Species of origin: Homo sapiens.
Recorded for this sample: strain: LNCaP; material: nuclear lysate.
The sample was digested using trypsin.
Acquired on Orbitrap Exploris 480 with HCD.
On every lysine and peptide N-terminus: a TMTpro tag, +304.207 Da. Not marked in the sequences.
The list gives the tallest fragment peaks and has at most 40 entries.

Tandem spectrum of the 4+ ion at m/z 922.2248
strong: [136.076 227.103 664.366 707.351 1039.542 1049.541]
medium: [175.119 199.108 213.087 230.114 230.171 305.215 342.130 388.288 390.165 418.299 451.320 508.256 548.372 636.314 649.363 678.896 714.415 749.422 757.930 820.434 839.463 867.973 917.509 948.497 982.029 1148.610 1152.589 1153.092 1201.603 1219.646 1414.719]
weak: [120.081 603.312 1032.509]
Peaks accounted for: 175.119 [y1 +R], 508.256 [y4 +TTM], 636.314 [y5 +Q], 707.351 [y6 +A], 820.434 [y7 +L], 948.497 [y8 +Q], 1049.541 [y9 +T], 1148.610 [y10 +V], 1219.646 [y11 +A], 418.299 [b1 +I], 664.366 [b3 +MD], 678.896 [b6^2+ +PYK], 714.415 [b7^2+ +A], 757.930 [b8^2+ +S], 839.463 [b9^2+ +Y], 867.973 [b10^2+ +G], 917.509 [b11^2+ +V], 982.029 [b12^2+ +E], 1039.542 [b13^2+ +D], 1152.589 [b15^2+ +PE], 1032.509 [y9-17], 749.422 [b8-17^2+], 199.108 [PE-28 internal], 213.087 [DP internal], 227.103 [PE internal], 230.114 [TQ internal], 342.130 [EDP internal], 390.165 [PEY internal], 136.076 [imm. Y], 305.215 [whole tag], 1153.092 [b15^2+ M+1]
Candidate peptides: {"IMDPYKASYGVEDPEYAVTQLAQTTMR": "99%"}
Modified residues: only the fixed ones; Explained intensity: 85%; Backbone bonds with an ion: 20 of 26; Organism: Homo sapiens; Residues whose order the peaks leave open: M2-D3, P4-K6, P14-E15, T24-M26